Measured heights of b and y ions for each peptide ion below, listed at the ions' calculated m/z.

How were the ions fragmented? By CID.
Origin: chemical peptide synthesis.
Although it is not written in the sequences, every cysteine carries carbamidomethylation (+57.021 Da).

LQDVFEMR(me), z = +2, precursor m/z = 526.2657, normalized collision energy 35
189.135	6	y1+
242.150	27	b2+
320.175	9	y2+
357.177	13	b3+
449.218	10	y3+
456.245	18	b4+
469.724	9	y7++
596.286	33	y4+
603.314	5	b5+
695.354	16	y5+
732.356	5	b6+
810.381	100	y6+
863.397	5	b7+
938.440	2	y7+

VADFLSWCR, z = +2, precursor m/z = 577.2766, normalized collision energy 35
171.113	3	b2+
175.119	2	y1+
286.140	13	b3+
335.150	16	y2+
433.208	11	b4+
434.710	3	y6++
492.224	5	y7++
521.229	35	y3+
527.742	1	y8++
546.292	51	b5+
608.261	100	y4+
633.324	11	b6+
721.345	39	y5+
819.404	6	b7+
868.413	15	y6+
979.434	5	b8+
983.440	32	y7+
1054.477	4	y8+

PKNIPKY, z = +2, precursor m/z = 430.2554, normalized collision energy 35
182.081	14	y1+
226.155	48	b2+
227.145	4	b4++
275.671	2	b5++
310.176	7	y2+
340.198	100	b3+
381.729	10	y6++
407.229	59	y3+
453.282	33	b4+
520.313	8	y4+
550.335	10	b5+
634.356	39	y5+
678.430	14	b6+
762.451	6	y6+

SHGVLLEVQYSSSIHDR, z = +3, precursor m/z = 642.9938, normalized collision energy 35
225.098	10	b2+
282.120	3	b3+
290.146	3	y2+
357.680	2	y6++
368.703	1	b7++
381.188	5	b4+
401.196	4	y7++
418.237	6	b8++
427.205	11	y3+
482.267	2	b9++
482.728	10	y8++
494.272	7	b5+
540.289	6	y4+
546.757	6	y9++
563.798	8	b10++
596.291	9	y10++
607.356	14	b6+
627.321	14	y5+
660.813	5	y11++
714.353	19	y6+
717.355	12	y12++
736.399	25	b7+
773.897	23	y13++
801.385	33	y7+
819.418	5	b15++
823.431	11	y14++
835.467	12	b8+
851.942	100	y15++
876.931	9	b16++
963.526	14	b9+
964.448	30	y8+
1092.507	8	y9+
1126.589	2	b10+
1191.575	2	y10+
1320.618	1	y11+

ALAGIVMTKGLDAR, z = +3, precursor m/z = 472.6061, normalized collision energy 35
185.128	8	b2+
246.156	4	y2+
256.166	2	b3+
361.183	2	y3+
426.271	3	b5+
443.265	3	b9++
446.239	2	y8++
495.774	7	y9++
525.340	1	b6+
528.318	2	b11++
531.289	4	y5+
552.316	2	y10++
580.826	16	y11++
585.831	3	b12++
616.345	100	y12++
672.887	2	y13++

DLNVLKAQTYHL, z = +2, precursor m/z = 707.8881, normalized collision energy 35
229.118	6	b2+
269.161	25	y2+
343.161	35	b3+
366.687	4	y6++
430.735	2	y7++
432.224	7	y3+
441.756	2	b8++
442.230	39	b4+
487.277	3	y8++
492.280	3	b9++
533.272	19	y4+
536.811	8	y9++
555.314	23	b5+
573.811	5	b10++
593.833	36	y10++
642.341	100	b11++
650.375	55	y11++
661.330	14	y5+
683.409	3	b6+
732.367	59	y6+
754.446	13	b7+
860.462	66	y7+
882.504	17	b8+
973.547	73	y8+
983.552	11	b9+
1072.615	14	y9+
1146.615	38	b10+
1186.658	6	y10+

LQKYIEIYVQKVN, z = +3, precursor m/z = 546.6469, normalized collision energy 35
242.150	5	b2+
244.645	10	y4++
294.179	10	y5++
360.224	15	y3+
370.245	10	b3+
375.711	25	y6++
388.221	5	b6++
432.253	15	y7++
444.763	40	b7++
488.283	70	y4+
496.774	15	y8++
526.295	25	b8++
533.308	5	b4+
575.829	20	b9++
587.351	55	y5+
639.858	10	b10++
646.392	30	b5+
698.895	25	y11++
703.906	15	b11++
750.414	45	y6+
753.440	100	b12++
775.435	25	b6+
863.499	5	y7+
888.519	25	b7+
1051.582	5	b8+

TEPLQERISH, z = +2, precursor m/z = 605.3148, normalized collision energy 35
231.098	2	b2+
243.109	1	y2+
385.201	1	y6++
490.270	100	y8++
512.294	3	y4+
554.791	1	y9++
569.293	2	b5+
641.337	3	y5+
769.395	5	y6+
967.521	3	b8+
979.532	9	y8+
1054.553	5	b9+